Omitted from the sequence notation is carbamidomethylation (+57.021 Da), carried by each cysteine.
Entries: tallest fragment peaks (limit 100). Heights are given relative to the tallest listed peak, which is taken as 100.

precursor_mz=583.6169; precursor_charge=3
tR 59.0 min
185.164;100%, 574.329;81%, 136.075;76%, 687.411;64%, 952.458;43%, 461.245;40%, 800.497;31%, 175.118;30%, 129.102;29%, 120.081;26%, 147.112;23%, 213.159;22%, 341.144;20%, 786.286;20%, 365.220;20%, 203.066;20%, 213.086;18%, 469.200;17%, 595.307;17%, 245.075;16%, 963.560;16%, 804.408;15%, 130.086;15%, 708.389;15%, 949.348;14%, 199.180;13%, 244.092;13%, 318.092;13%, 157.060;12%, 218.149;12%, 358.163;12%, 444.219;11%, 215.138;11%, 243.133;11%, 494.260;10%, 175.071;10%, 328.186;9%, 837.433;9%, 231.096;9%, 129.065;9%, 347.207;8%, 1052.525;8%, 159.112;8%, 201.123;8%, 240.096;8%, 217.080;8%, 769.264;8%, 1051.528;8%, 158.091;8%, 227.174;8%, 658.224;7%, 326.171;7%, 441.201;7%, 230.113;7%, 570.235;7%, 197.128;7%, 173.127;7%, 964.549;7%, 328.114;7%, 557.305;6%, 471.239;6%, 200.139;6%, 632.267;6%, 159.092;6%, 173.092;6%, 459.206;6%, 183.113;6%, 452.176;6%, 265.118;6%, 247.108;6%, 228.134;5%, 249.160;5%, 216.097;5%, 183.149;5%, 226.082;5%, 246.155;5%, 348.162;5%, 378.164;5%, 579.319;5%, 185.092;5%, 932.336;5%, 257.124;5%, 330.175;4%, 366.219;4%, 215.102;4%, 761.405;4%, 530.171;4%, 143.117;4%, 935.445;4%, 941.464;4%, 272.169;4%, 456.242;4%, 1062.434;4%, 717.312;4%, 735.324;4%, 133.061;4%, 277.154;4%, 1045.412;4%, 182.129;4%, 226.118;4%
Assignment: SDDPDQQYLILNTAR
Match probability: 99%
Molecular formula: C74H117N21O28
Precursor mass error: -5.0 ppm
Bonds covered: 11 of 14
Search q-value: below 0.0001
Protein: Vacuolar protein sorting-associated protein 35 (Vps35, Q9EQH3)
Protein positions: 500-514
Annotated peaks: 175.118 is y1+, 246.155 is y2+, 461.245 is y4+, 574.329 is y5+, 687.411 is y6+, 800.497 is y7+, 963.560 is y8+, 203.066 is b2+, 318.092 is b3+, 530.171 is b5+, 658.224 is b6+, 786.286 is b7+, 949.348 is b8+, 1062.434 is b9+, 158.091 is y1-NH3+, 330.175 is y3-NH3+, 444.219 is y4-NH3+, 557.305 is y5-NH3+, 769.264 is b7-NH3+, 1045.412 is b9-NH3+, 175.071 is a2+, 328.114 is internal DDP, 341.144 is internal PDQ, 469.200 is internal PDQQ, 632.267 is internal PDQQY, 136.075 is imm. Y

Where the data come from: The material is from Mus musculus. Conditions of this sample: material: male germ cells; fraction: fraction 1. Proteins were proteolysed with trypsin. These are HCD spectra acquired on Q Exactive HF.